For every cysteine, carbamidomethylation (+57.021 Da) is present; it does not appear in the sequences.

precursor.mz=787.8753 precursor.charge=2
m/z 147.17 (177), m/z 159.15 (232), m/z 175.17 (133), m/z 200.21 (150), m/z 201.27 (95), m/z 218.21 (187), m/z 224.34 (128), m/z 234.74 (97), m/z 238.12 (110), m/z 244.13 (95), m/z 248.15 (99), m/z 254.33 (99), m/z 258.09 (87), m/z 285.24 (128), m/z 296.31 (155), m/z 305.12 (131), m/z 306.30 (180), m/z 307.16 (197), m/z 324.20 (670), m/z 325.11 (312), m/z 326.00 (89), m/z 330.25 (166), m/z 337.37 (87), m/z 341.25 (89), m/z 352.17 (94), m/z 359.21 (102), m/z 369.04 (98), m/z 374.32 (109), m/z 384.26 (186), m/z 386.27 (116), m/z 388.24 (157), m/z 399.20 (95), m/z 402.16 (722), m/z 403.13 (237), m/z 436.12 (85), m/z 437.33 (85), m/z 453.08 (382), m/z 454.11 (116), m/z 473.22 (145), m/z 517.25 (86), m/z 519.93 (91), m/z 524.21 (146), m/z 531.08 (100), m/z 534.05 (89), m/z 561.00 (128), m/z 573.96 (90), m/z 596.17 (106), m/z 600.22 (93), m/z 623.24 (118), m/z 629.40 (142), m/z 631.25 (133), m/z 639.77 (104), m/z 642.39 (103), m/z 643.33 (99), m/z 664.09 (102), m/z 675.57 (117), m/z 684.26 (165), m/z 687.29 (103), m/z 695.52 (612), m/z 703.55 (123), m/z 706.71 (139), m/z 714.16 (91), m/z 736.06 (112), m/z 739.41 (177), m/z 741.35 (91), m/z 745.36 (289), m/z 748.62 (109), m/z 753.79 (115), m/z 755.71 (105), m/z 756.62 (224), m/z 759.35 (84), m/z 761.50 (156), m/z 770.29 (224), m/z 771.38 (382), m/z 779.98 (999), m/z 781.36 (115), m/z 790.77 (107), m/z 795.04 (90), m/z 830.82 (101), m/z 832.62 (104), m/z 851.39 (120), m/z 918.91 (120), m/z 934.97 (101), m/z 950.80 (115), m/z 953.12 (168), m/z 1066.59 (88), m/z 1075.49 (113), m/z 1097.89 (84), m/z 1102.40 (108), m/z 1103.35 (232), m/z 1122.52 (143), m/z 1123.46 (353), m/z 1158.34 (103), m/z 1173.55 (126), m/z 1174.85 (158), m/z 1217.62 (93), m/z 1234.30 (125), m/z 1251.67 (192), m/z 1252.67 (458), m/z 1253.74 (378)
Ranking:
* WHEGLYCGVAPSAK | 99%
Theoretical neutral mass: 1573.7347 Da
Mass error: +0.8 ppm
Explained intensity: 28%
Backbone bonds with an ion: 9 of 13
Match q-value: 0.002
From protein: Oxysterol-binding protein-related protein 6 (OSBPL6, Q9BZF3)
Location: 797-810
Observed mass: 1573.736 Da
Residues the ladder does not order: W1-H2, G4-L5, Y6-C7, G8-V9
Marked peaks:
| m/z | ion |
|---|---|
| 402.16 | y4 |
| 324.20 | b2 |
| 1252.67 | b11-H2O |
| 453.08 | b3 |
| 1253.74 | b11-H2O iso1 |
| 403.13 | y4 iso1 |
| 1251.67 | y12 |
| 218.21 | y2 |
| 384.26 | y4-H2O |
| 147.17 | y1 |
| 200.21 | y2-H2O |
| 473.22 | y5 |
| 1122.52 | y11 |
| 629.40 | y7 |
| 305.12 | y3 |
| 1173.55 | b10 |
| 623.24 | b5 |
| 454.11 | b3 iso1 |

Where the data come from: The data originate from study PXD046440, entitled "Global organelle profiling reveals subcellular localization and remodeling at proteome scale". Species in the dataset: Homo sapiens and Human coronavirus OC43. Conditions of this sample: strain: HEK293; material: cells. Protease used: trypsin. Acquisition details: instrument Orbitrap Fusion Lumos, fragmentation HCD. The fragment scans are low resolution (about ±0.5 m/z).